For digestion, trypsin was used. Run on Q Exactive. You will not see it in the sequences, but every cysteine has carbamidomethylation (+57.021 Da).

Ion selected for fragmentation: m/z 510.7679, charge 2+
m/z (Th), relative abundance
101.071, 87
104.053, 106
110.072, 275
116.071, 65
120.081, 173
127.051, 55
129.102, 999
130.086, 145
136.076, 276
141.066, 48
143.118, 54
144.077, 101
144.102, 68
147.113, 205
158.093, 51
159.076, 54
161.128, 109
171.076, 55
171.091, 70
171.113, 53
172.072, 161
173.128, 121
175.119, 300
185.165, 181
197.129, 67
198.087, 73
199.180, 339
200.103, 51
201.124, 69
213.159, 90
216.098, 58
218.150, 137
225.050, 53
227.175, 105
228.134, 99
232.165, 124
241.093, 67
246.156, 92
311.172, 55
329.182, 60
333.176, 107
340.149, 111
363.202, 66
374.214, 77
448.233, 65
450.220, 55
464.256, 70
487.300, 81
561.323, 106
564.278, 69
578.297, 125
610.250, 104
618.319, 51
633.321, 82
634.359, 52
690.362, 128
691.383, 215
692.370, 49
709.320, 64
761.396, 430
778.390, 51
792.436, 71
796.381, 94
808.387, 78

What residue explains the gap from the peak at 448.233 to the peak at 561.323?
Gap: 113.090 | Match: leucine or isoleucine (L/I) | Residue mass: 113.084

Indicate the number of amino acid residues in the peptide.
Number of residues: 9.

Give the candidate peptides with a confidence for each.
MKAELAAMR
ID confidence: 0.99

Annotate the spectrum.
imm M = 104.053, y1-NH3 = 158.093, y1 = 175.119, y4 = 448.233, y5 = 561.323, y6 = 690.362, y7 = 761.396

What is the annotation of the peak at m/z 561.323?
The peak at m/z 561.323 belongs to y5, i.e. the last 5 residues (LAAMR), charge 1+.

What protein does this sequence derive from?
Uncharacterized protein (NCU02972, Q1K949), residues 194 to 202.

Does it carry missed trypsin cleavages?
1, on the C-terminal side of K2.

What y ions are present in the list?
y1, y4, y5, y6 and y7.